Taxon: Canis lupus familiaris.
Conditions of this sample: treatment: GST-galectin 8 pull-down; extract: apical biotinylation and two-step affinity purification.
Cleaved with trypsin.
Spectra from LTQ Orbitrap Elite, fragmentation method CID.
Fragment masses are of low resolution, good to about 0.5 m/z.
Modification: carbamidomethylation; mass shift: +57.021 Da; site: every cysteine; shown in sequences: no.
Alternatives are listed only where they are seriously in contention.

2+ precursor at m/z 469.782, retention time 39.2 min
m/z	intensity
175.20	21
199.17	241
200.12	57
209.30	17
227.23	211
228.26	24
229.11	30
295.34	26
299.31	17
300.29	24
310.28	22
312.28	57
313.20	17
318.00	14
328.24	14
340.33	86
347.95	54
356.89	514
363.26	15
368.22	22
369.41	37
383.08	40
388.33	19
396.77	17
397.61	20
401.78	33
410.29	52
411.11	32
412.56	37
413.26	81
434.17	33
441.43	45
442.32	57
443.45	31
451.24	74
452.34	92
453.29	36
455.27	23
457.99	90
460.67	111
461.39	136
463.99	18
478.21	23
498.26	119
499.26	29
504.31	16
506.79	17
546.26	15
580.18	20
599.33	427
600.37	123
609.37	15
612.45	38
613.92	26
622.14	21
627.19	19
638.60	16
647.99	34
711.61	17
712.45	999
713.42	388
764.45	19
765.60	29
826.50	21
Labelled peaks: 175.20 (y(1)), 498.26 (y(3)), 599.33 (y(4)), 300.29 (y(4)^2+), 712.45 (y(5)), 356.89 (y(5)^2+), 413.26 (y(6)^2+), 227.23 (b(2)), 340.33 (b(3)), 441.43 (b(4)), 199.17 (a(2)), 460.67 (prec-H2O^2+), 499.26 (y(3) M+1), 600.37 (y(4) M+1), 713.42 (y(5) M+1)
Call: IIITWHR
Reliability: 0.99
Molecular formula: C45H71N13O9; Theoretical neutral mass: 937.5498 Da; Explained intensity: 68%; Cleavages seen: 5 of 6; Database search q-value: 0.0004; Order taken from the database: W5-H6